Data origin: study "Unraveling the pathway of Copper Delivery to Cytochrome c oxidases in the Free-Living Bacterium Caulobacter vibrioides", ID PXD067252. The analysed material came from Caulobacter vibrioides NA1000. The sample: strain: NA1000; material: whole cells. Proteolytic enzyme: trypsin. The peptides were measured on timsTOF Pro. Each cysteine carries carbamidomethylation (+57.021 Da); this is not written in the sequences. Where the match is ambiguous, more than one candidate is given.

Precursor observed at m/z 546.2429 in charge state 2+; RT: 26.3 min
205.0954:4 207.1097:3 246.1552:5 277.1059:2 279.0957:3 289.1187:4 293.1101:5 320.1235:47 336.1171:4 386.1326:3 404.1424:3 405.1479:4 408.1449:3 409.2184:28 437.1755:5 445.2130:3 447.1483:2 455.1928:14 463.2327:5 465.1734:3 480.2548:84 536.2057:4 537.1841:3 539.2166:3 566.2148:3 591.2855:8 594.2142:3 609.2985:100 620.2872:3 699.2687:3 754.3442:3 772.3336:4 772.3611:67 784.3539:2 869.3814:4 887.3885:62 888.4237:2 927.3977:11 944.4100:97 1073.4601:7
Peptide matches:
1) FGDYEAYAR (prob. 99%)
Mods: none
Formula: C50H66N12O16
Monoisotopic mass: 1090.4720 Da
Bond coverage: 7 of 8
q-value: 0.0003
Source protein: TonB-dependent receptor (CCNA_01042, A0A0H3C705)
Residues: 737-745
Precursor neutral mass: 1090.471 Da
Cleavage: one end was not made by the enzyme
Order not fixed by the main ion series: A8-R9
Annotated peaks: 246.1552 [y(2)], 409.2184 [y(3)], 480.2548 [y(4)], 609.2985 [y(5)], 772.3611 [y(6)], 887.3885 [y(7)], 944.4100 [y(8)], 205.0954 [b(2)], 320.1235 [b(3)], 463.2327 [y(4)-NH3], 591.2855 [y(5)-H2O], 754.3442 [y(6)-H2O], 869.3814 [y(7)-H2O], 465.1734 [b(4)-H2O], 594.2142 [b(5)-H2O], 279.0957 [int(DY)], 293.1101 [int(YE)], 336.1171 [int(GDY)]